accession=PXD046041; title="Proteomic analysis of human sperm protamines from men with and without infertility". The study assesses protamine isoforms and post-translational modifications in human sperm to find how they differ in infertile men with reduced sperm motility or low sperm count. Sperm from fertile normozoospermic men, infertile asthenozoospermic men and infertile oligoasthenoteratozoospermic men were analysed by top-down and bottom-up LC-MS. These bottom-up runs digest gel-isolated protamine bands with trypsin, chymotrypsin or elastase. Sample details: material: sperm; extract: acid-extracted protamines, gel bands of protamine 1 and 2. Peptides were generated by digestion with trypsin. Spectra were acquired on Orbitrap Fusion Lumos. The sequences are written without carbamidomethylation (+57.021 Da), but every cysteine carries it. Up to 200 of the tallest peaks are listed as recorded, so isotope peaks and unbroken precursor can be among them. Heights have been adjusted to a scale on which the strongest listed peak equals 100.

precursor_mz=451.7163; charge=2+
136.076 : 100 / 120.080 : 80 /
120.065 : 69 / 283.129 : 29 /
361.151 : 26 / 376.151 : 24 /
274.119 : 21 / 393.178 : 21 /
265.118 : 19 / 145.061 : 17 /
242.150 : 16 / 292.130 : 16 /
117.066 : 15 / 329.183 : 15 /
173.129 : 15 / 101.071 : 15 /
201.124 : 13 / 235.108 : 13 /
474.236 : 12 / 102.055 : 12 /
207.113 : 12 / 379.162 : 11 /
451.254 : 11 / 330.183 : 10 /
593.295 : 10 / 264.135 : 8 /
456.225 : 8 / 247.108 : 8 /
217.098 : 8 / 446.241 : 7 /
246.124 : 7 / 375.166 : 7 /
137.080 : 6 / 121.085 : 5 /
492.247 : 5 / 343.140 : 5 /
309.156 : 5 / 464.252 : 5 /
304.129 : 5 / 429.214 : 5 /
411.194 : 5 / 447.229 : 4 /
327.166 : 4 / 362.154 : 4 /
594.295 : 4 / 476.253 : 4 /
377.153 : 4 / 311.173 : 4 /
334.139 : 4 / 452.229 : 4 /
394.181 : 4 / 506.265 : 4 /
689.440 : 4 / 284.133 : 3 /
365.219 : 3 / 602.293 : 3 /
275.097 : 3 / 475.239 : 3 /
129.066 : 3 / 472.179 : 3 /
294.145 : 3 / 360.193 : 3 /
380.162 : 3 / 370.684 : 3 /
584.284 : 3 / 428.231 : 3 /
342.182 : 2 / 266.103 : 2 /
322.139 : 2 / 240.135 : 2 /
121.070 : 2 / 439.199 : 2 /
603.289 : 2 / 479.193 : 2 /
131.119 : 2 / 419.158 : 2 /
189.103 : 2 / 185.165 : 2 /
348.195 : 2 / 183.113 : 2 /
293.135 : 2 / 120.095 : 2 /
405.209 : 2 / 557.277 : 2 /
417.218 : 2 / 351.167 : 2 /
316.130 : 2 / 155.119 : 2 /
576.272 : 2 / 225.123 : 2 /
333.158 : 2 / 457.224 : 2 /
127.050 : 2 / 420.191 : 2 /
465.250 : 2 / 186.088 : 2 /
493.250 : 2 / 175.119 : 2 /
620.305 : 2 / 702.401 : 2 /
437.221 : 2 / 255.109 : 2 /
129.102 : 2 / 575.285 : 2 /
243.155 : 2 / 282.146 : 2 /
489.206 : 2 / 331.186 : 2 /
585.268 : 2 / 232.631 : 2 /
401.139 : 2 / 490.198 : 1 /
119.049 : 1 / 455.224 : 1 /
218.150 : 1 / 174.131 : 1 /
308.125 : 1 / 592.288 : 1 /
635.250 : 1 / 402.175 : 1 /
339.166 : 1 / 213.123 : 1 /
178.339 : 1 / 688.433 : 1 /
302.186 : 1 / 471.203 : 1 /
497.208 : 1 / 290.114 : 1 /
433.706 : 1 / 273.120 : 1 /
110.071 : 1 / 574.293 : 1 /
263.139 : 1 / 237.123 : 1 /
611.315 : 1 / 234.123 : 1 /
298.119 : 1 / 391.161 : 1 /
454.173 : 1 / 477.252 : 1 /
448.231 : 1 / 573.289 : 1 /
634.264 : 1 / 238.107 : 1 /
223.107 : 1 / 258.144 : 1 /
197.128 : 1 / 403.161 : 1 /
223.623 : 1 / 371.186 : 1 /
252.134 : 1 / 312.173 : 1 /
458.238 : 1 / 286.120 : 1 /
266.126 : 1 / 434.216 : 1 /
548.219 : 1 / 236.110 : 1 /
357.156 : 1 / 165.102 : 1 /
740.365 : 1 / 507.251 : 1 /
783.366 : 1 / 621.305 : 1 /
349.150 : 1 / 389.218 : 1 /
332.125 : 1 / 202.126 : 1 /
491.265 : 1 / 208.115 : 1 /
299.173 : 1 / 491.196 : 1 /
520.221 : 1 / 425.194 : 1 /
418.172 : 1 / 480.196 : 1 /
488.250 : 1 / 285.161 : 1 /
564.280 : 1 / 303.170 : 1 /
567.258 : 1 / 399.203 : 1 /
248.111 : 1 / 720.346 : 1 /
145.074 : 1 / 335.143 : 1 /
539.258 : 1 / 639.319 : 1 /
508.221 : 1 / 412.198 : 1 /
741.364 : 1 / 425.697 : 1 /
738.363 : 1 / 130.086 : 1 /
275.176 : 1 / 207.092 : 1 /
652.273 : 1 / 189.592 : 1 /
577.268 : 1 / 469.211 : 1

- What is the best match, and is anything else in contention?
  GSFSIQYT
Posterior probability: 99%

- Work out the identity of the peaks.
  m/z 136.076: immonium Y
m/z 120.080: immonium F
m/z 120.065: y1
m/z 283.129: y2
m/z 361.151: b4-H2O
m/z 274.119: b3-H2O
m/z 393.178: y3-H2O
m/z 265.118: y2-H2O
m/z 145.061: b2
m/z 242.150: int IQ
m/z 292.130: b3
m/z 117.066: a2
m/z 329.183: int SIQ
m/z 173.129: int SI-CO
m/z 101.071: immonium Q
m/z 201.124: int SI
m/z 235.108: int SF
m/z 474.236: b5-H2O
m/z 102.055: y1-H2O
m/z 207.113: int SF-CO
m/z 379.162: b4
m/z 330.183: int FSI-H2O
m/z 593.295: y5-H2O
m/z 264.135: a3
m/z 217.098: int SF-H2O
m/z 137.080: immonium Y isotope
m/z 121.085: immonium F isotope
m/z 492.247: b5
m/z 464.252: a5
m/z 304.129: int SFS-H2O
m/z 362.154: b4-H2O isotope
m/z 594.295: y5-H2O isotope
m/z 476.253: int FSIQ
m/z 311.173: int SIQ-H2O
m/z 394.181: y3-H2O isotope
m/z 506.265: y4-H2O
m/z 284.133: y2 isotope
m/z 602.293: b6-H2O
m/z 475.239: b5-H2O isotope
m/z 380.162: b4 isotope
m/z 322.139: int SFS
m/z 121.070: y1 isotope
m/z 348.195: int FSI
m/z 183.113: int SI-H2O
m/z 293.135: b3 isotope
m/z 351.167: a4
m/z 127.050: b2-H2O
m/z 493.250: b5 isotope
m/z 620.305: b6
m/z 243.155: int IQ isotope
m/z 331.186: int FSI-H2O isotope
m/z 174.131: int SI-CO isotope
m/z 477.252: int FSIQ isotope
m/z 312.173: int SIQ-H2O isotope
m/z 236.110: int SF isotope
m/z 740.365: y6-H2O
m/z 507.251: y4-NH3
m/z 783.366: b7
m/z 621.305: b6 isotope
m/z 202.126: int SI isotope
m/z 208.115: int SF-CO isotope
m/z 741.364: y6-H2O isotope